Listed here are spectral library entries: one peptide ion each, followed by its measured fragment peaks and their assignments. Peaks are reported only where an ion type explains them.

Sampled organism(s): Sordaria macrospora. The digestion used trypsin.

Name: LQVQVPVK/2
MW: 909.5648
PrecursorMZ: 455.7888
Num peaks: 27
70.0637 11 Imm-P
72.0811 8 Imm-V
84.0448 4 Imm-Q-NH3
84.0809 7 Imm-K-NH3
86.0965 100 Imm-L/I
101.0714 3 Imm-Q
129.1018 12 y1-H2O
147.1124 16 y1
169.1332 3 internal-VP-CO
197.1278 8 internal-VP
200.1393 3 internal-QV-CO
214.1552 2 a2
225.1229 15 b2-NH3
228.1340 13 internal-QV
242.1491 31 b2
246.1806 3 y2
325.2233 2 y3-H2O
327.2013 4 internal-VQV
341.2186 3 b3
343.2328 65 y3
356.1946 3 internal-QVQ
442.3017 13 y4
553.3354 5 y5-NH3
570.3611 8 y5
669.4286 45 y6
780.4642 10 y7-NH3
797.4874 5 y7
Estimated confidence: almost certain

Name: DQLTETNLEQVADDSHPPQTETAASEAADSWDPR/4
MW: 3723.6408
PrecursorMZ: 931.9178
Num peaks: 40
258.1090 2 internal-EQ
270.1088 2 internal-ASE-H2O
272.1716 100 y2
288.1183 3 internal-ASE
329.1823 2 a3
357.1771 11 b3
387.1989 3 y3
440.2137 4 b4-H2O
441.2026 2 b4-NH3
458.2246 8 b4
559.2725 2 a5
569.2562 6 b5-H2O
573.2791 5 y4
587.2679 3 b5
660.3091 16 y5
670.2987 3 b6-H2O
688.3163 4 b6
775.3367 23 y6
784.3464 2 b7-H2O
802.3536 2 b7
828.3604 2 y7-H2O
846.3724 29 y7
897.4313 3 b8-H2O
898.4199 2 b8-NH3
899.4011 2 y8-H2O
915.4438 10 b8
917.4106 28 y8
1026.4689 2 b9-H2O
1044.4888 3 b9
1046.4536 7 y9
1115.4719 1 y10-H2O
1133.4880 18 y10
1155.5107 2 b10-NH3
1166.0146 2 b21-H2O^2
1172.5427 4 b10
1204.5247 10 y11
1254.5771 1 b11-NH3
1271.5994 4 b11
2219.9858 1 b20
2454.0283 4 y23
Estimated confidence: almost certain

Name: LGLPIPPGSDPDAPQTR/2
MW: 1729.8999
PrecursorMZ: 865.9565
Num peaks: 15
175.1198 10 y1
268.1668 10 internal-GLP
284.1974 4 b3
353.2568 18 a4
381.2492 45 b4
454.1958 21 internal-PPGSD
466.3375 29 a5
494.3389 13 b5
501.2825 4 y4
572.3153 51 y5
619.2932 100 y12^2
784.3951 71 y7
1043.4714 9 y10
1140.5226 30 y11
1237.5848 90 y12
Estimated confidence: almost certain

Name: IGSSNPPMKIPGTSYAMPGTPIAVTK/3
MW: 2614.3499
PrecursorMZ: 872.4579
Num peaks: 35
238.1190 2 internal-PGT-H2O
248.1597 3 y2
256.1290 6 internal-PGT
258.1456 1 b3
282.1804 3 internal-PIA
381.2486 3 internal-PIAV
418.2654 5 y4
441.2091 3 b5-H2O
442.1953 6 b5-NH3
454.2466 9 internal-PPMK
459.2202 6 b5
466.2661 2 internal-PGTPI
506.2238 1 internal-PGTSY
537.3038 4 internal-PGTPIA
567.3345 4 internal-PPMKI
577.2619 2 internal-PGTSYA
628.4042 14 y6
711.4378 2 y7-H2O
729.4486 2 y7
784.3585 2 b8
786.4727 6 y8
865.5110 8 y9-H2O
883.5237 100 y9
912.4557 4 b9
997.5478 2 y10-NH3
1007.5248 3 b10-H2O
1014.5645 15 y10
1025.5463 13 b10
1079.0673 2 y21^2
1085.6007 11 y11
1248.6610 2 y12
1530.7491 2 b15
1583.7836 2 b16-H2O
1590.8219 6 y16
1601.7926 7 b16
Estimated confidence: almost certain